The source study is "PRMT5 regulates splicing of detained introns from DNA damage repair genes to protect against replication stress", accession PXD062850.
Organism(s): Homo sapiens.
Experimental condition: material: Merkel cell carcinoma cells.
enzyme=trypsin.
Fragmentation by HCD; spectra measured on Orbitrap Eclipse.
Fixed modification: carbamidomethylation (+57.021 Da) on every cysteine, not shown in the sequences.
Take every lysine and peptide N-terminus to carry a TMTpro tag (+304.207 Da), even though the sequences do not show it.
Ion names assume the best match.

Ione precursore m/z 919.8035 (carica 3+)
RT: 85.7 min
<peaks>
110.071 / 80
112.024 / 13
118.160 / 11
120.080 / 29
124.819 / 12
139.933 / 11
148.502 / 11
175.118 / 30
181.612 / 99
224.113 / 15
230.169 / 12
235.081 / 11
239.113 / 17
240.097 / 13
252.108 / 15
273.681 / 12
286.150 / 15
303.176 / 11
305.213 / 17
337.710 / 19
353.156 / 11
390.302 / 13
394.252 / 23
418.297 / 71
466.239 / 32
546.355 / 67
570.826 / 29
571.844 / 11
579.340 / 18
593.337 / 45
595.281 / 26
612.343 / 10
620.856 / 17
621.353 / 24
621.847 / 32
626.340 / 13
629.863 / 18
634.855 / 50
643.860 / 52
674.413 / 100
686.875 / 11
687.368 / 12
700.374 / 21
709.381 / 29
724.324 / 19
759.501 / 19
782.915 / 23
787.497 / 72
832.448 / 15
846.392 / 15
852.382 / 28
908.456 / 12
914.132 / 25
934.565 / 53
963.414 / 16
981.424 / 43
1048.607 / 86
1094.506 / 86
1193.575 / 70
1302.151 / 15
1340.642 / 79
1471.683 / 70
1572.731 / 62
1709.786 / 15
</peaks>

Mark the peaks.
175.12 = y1 +R; 303.18 = y2 +Q; 466.24 = y3 +Y; 595.28 = y4 +E; 724.32 = y5 +E; 852.38 = y6 +Q; 981.42 = y7 +E; 1094.51 = y8 +L; 1193.58 = y9 +V; 1340.64 = y10 +F; 1471.68 = y11 +M; 1572.73 = y12 +T; 1709.79 = y13 +H; 418.30 = b1 +L; 546.36 = b2 +Q; 674.41 = b3 +Q; 787.50 = b4 +L; 934.57 = b5 +F; 1048.61 = b6 +N; 593.34 = b7++ +H; 643.86 = b8++ +T; 709.38 = b9++ +M; 782.92 = b10++ +F; 832.45 = b11++ +V; 286.15 = y2-NH3; 963.41 = y7-H2O; 846.39 = y13-H2O++; 634.86 = b8-H2O++; 700.37 = b9-H2O++; 390.30 = a1; 759.50 = a4; 914.13 = prec-NH3+++; 224.11 = NH-CO internal; 239.11 = HT internal; 252.11 = NH internal; 353.16 = NHT internal; 110.07 = imm H; 120.08 = imm F; 305.21 = cleaved tag

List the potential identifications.
LQQLFNHTMFVLEQEEYQR (99%)

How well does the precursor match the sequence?
Calculated m/z: 919.8045; error: -1.1 ppm.

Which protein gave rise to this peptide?
Myosin-14 (MYH14, Q7Z406), residues 502 to 520.